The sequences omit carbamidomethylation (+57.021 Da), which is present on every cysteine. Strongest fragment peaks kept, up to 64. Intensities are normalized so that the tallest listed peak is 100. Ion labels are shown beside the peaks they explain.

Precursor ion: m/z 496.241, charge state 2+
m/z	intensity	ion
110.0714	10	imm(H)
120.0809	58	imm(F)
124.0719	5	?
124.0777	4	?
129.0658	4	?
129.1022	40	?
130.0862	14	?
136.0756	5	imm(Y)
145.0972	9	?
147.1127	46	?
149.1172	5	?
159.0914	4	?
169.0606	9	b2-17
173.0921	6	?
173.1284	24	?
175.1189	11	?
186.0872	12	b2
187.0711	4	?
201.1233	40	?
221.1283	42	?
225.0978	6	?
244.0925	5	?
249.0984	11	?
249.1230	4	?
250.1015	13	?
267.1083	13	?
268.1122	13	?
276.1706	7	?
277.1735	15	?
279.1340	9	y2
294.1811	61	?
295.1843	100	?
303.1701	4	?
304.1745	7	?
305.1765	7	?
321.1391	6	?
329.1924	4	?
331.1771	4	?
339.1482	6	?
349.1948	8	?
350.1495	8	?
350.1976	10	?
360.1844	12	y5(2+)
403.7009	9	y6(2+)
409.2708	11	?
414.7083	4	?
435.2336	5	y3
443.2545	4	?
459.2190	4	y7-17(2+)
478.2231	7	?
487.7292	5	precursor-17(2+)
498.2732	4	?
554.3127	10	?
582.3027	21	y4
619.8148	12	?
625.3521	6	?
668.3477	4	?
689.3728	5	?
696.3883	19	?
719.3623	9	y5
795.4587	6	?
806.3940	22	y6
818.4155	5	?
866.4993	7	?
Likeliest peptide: GQSHFRPY
Estimated probability: 0.99
Modified residues: none; Theoretical neutral mass: 990.4672 Da; Intensity explained: 22%; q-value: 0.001; Species: Phaffia rhodozyma; Neutral mass: 990.467 Da; Order taken from the database: G1-Q2, P7-Y8

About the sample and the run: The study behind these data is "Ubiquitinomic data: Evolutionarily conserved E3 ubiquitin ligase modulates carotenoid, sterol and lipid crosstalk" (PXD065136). The biological source of the sample is Phaffia rhodozyma. Sample details: strain: CBS 6938; material: cells; time: 12 h culture; extract: K-ε-GG ubiquitin remnant peptide enrichment. Digested with trypsin. Fragment spectra were generated by HCD and measured on Q Exactive HF-X.